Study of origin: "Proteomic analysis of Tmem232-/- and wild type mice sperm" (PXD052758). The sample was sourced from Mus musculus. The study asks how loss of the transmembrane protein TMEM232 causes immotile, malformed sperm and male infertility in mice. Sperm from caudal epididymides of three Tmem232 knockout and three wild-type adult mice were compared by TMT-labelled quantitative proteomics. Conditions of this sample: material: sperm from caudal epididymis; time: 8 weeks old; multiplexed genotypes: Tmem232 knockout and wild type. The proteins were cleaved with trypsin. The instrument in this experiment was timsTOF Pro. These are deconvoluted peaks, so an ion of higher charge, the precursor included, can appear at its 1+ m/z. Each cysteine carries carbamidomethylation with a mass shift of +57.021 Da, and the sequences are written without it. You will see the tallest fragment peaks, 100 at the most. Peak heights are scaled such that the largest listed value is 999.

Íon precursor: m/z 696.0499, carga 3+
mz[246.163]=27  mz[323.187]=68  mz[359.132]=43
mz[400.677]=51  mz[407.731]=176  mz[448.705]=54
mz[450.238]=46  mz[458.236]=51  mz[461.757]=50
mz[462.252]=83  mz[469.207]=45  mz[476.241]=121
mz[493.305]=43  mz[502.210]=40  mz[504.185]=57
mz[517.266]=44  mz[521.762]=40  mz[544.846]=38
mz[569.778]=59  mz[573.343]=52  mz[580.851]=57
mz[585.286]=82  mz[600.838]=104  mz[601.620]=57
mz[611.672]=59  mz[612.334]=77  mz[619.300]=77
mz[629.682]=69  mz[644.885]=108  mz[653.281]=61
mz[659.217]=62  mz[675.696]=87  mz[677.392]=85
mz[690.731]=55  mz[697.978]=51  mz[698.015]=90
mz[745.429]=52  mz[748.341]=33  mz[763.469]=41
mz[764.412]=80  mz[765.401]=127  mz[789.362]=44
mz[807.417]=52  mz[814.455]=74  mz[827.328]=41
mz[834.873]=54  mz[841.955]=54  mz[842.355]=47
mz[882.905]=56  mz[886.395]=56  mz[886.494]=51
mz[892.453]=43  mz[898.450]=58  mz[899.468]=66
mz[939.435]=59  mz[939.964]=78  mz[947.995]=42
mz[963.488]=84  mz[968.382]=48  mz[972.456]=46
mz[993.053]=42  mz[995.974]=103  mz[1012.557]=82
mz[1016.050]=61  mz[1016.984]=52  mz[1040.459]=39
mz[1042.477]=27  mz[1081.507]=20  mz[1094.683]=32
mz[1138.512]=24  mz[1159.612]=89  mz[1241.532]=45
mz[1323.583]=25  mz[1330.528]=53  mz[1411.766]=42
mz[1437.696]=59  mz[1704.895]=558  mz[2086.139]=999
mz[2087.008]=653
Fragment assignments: {"899.468": "y7", "450.238": "y7^2", "1012.557": "y8", "1159.612": "y9", "1704.895": "y14", "611.672": "y15^3", "677.392": "b6", "814.455": "b7", "407.731": "b7^2", "644.885": "b11^2", "2086.139": "precursor"}
First choice: [+26.0157]-NLKPPTHLFLTNYNLFK (35%); another sequence or form (65%)